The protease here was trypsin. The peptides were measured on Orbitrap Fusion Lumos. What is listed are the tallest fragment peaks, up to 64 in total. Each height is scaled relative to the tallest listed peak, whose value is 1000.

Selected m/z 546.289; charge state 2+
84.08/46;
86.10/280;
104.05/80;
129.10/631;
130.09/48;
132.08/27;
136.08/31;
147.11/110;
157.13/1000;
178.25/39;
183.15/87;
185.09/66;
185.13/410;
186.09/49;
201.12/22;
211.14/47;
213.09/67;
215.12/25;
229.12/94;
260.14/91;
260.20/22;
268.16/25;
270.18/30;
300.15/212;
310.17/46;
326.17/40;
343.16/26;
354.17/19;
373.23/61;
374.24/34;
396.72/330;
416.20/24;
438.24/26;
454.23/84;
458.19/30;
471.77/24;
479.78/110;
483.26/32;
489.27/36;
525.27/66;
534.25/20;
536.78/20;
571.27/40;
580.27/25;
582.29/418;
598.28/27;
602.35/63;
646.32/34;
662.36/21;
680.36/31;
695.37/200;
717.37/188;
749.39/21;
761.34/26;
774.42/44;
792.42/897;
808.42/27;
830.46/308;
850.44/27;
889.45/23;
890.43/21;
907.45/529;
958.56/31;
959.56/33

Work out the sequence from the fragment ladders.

The precursor sits at m/z 546.289 with charge 2+, so the neutral mass is 1090.563 Da.

y fragments, read from the C-terminus, starting with one water and one proton (19.018):
y1 147.11: +128.09 = K
y2 310.17: +163.06 = Y
y3 438.24: +128.07 = Q
y4 525.27: +87.03 = S
y5 582.29: +57.02 = G
y6 695.37: +113.08 = L/I
y7 792.42: +97.05 = P
y8 907.45: +115.03 = D
Delta (MH+ - last y): 184.12 = a gap that could be A + L/I

b series, read from the N-terminus, beginning at a proton (1.007):
b2 185.13: +184.12 = a gap that could be A + L/I
b3 300.15: +115.02 = D

These steps get as far as [184.12 Da]DPLGSQYK, leaving the gaps open. L = Leu or Ile.

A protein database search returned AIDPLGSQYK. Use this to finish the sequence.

184.12: AI, 184.121 by calculation
Total: 1090.566 Da calculated, 1090.563 Da from the precursor.

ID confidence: 99%
Annotation:
  84.08 imm K-NH3
  86.10 imm L/I
  129.10 y1-H2O
  130.09 y1-NH3
  136.08 imm Y
  147.11 y1
  157.13 a2
  183.15 int. PL-CO
  185.09 int. DP-CO
  185.13 b2
  201.12 int. ID-CO
  211.14 int. PL
  213.09 int. DP
  229.12 int. ID
  268.16 int. PLG
  300.15 b3
  310.17 y2
  326.17 int. IDP
  396.72 y7++
  438.24 y3
  454.23 y8++
  483.26 int. PLGSQ
  525.27 y4
  582.29 y5
  646.32 int. PLGSQY
  695.37 y6
  774.42 y7-H2O
  792.42 y7
  889.45 y8-H2O
  890.43 y8-NH3
  907.45 y8